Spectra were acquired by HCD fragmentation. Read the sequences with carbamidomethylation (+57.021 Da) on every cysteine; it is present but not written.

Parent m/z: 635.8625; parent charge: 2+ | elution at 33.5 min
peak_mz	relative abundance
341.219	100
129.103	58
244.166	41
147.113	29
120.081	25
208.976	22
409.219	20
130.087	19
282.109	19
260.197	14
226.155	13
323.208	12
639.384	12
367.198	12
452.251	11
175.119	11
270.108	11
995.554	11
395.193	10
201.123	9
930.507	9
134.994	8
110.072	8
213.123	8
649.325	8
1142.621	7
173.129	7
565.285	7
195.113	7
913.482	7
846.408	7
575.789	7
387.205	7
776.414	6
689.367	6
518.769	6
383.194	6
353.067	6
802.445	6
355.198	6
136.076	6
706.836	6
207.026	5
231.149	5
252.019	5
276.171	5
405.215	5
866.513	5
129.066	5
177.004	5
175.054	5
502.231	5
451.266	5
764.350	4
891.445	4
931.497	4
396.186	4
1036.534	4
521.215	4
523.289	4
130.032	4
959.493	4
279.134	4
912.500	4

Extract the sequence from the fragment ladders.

Neutral mass 1269.710 Da (precursor m/z 635.8625, 2+).

y fragments, read from the C-terminus, starting with one water and one proton (19.018):
y1 147.113: +128.095 = K
y2 244.166: +97.053 = P
y3 341.219: +97.053 = P
y(n) 639.384: +298.165 = an open gap
y(n) 866.513: +227.129 = a gap that may be A + R, or L/I + N, or Q + V (this step gives no order)
y(n) 995.554: +129.041 = E
y(n) 1142.621: +147.067 = F
Between the last y ion and the whole peptide (MH+): 128.10 = K

b-ion ladder, read starting at the N-terminus, from a single proton (1.007):
b2 276.171: +275.164 = a gap that may be F + K (this step gives no order)
b3 405.215: +129.044 = E
b(n) 689.367: +284.152 = a gap that may be Q + R (this step gives no order)
b(n) 802.445: +113.078 = L/I
b(n) 930.507: +128.062 = Q
Going from the last b ion to the whole peptide (MH+ minus water): 322.20 = an open gap

Across the two ladders, b 689.367 to the complement of y 639.384: 57.03 = G

Putting the steps together: KFE<227.129>GLQPPK. This is not a full sequence. Read L as L or I.

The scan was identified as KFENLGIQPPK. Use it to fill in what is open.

227.129: NL, 227.127 by calculation
The whole peptide comes to 1269.708 Da, against 1269.710 measured.

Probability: 99%
Peaks accounted for: 147.113 = y1 +K | 244.166 = y2 +P | 341.219 = y3 +P | 639.384 = y6 +GIQ | 866.513 = y8 +NL | 995.554 = y9 +E | 1142.621 = y10 +F | 276.171 = b2 +KF | 405.215 = b3 +E | 689.367 = b6 +NLG | 802.445 = b7 +I | 930.507 = b8 +Q | 129.103 = y1-H2O | 130.087 = y1-NH3 | 226.155 = y2-H2O | 323.208 = y3-H2O | 451.266 = y4-H2O | 452.251 = y4-NH3 | 387.205 = b3-H2O | 502.231 = b4-NH3 | 912.500 = b8-H2O | 913.482 = b8-NH3 | 195.113 = int(PP) | 120.081 = imm F